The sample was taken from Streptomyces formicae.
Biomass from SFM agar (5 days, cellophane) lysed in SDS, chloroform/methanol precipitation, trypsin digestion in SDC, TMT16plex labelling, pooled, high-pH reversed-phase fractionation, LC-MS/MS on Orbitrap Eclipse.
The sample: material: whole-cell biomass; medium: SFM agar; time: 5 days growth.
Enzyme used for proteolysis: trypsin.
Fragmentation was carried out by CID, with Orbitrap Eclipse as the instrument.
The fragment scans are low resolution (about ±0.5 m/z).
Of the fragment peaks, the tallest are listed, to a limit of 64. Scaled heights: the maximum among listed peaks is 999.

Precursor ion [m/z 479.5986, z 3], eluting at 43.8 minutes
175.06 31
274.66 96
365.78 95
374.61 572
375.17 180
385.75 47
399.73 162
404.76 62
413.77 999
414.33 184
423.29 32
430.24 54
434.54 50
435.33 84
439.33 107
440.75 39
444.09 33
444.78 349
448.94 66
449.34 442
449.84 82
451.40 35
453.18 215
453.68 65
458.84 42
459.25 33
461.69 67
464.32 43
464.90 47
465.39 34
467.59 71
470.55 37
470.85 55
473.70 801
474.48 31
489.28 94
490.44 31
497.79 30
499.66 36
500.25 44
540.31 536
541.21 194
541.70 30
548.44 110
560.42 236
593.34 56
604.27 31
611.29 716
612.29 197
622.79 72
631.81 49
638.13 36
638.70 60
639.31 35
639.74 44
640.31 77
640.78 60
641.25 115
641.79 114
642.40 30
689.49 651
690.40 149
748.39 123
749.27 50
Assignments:
175.06,y1
540.31,y4
611.29,y5
748.39,y6
374.61,y6++
489.28,b2
560.42,b3
689.49,b4
413.77,b5++
449.34,b6++
365.78,y6-H2O++
439.33,y3 or y7++
473.70,p-H2O+++
490.44,b2 iso1
541.21,y4 iso1
612.29,y5 iso1
690.40,b4 iso1
749.27,y6 iso1
Proposed sequence: (tmtpro)-AIAEHATTYR
Probability correct: 99%
Molecular formula: C57[13C]7H102N16[15N]2O19 | Monoisotopic mass: 1435.7744 Da | Precursor error: -0.3 ppm | Explained intensity: 64% | Source protein: Regulatory protein, TetR (KY5_1215c, A0A291Q3Z2) | Location: 100-109 | Taxon: Streptomyces formicae | Neutral mass: 1435.774 Da | Order taken from the database: A1-I2, T7-Y9